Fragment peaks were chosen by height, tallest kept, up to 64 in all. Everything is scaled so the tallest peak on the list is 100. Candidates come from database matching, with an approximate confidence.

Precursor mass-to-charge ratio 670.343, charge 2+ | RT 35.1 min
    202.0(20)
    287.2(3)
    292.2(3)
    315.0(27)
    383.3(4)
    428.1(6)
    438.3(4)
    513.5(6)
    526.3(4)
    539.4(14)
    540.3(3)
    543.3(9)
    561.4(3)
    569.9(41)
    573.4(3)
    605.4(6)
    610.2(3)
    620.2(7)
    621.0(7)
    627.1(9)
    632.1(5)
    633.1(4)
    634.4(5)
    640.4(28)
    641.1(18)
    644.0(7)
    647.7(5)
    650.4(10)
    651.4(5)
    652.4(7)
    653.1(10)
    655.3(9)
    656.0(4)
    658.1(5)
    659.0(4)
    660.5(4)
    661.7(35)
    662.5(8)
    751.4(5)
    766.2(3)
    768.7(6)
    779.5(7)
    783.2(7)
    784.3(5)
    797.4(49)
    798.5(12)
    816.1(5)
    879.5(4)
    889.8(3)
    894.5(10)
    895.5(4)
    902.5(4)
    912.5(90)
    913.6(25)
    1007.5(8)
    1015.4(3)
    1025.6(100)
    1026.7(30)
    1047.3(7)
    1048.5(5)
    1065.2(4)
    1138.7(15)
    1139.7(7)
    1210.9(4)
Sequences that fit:
1. SNIIDEETYKK - firm
Modified residues: none
Chemical formula: C58H94N14O22
Theoretical neutral mass: 1338.6667 Da
Matched intensity: 71%
Bonds covered: 7 of 10
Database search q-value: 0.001
Fragment ions: 438.3 -> y3 +YKK | 539.4 -> y4 +T | 797.4 -> y6 +EE | 912.5 -> y7 +D | 1025.6 -> y8 +I | 1138.7 -> y9 +I | 569.9 -> y9^2 | 627.1 -> y10^2 +N | 202.0 -> b2 +SN | 315.0 -> b3 +I | 543.3 -> b5 +ID | 902.5 -> b8 +EET | 650.4 -> y5-H2O | 779.5 -> y6-H2O | 894.5 -> y7-H2O | 1007.5 -> y8-H2O | 526.3 -> b5-NH3 | 655.3 -> b6-NH3 | 1048.5 -> b9-NH3 | 287.2 -> a3 | 661.7 -> precursor-H2O^2 | 540.3 -> y4 iso1 | 798.5 -> y6 iso1 | 913.6 -> y7 iso1 | 1026.7 -> y8 iso1 | 1139.7 -> y9 iso1

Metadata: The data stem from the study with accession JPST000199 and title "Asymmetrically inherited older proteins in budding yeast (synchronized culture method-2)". The sample analysed here came from Saccharomyces cerevisiae. The sample: run type: fraction series; material: mother cells; time: one synchronized cell cycle from virgin G1 cells; fraction: 5. Peptides were produced with trypsin as the protease. The instrument was LTQ Orbitrap. Low-resolution MS/MS; allow 0.5 m/z on fragment masses.